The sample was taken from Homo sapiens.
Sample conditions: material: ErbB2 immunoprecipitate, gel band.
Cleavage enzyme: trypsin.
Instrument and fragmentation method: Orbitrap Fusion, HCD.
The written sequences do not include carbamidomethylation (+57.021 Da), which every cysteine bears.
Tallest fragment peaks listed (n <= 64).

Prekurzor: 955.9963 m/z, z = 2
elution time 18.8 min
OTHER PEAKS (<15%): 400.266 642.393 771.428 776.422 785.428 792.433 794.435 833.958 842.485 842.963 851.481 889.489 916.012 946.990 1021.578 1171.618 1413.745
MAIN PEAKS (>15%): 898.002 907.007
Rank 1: EGPLPAARPAGAT[+79.9663]LERPK, 85%
Elemental formula: C80H136N25O27P | Calculated mass: 1909.9775 Da | Share of listed intensity explained: 76% | Bond coverage: 4 of 17 | Neutral mass: 1909.978 Da | Order taken from the database: E1-R8, A10-T13, L14-E15, R16-K18
Ions assigned: precursor-H3PO4++ 907.01; y17-H3PO4++ 842.49; b16-H3PO4++ 785.43; precursor-H2O++ 946.99; y10-H3PO4 1021.58; b17-H3PO4++ 833.96; y5 642.39; b13-H3PO4 1171.62; b9 889.49; y3 400.27; b15-H3PO4 1413.75; b8 792.43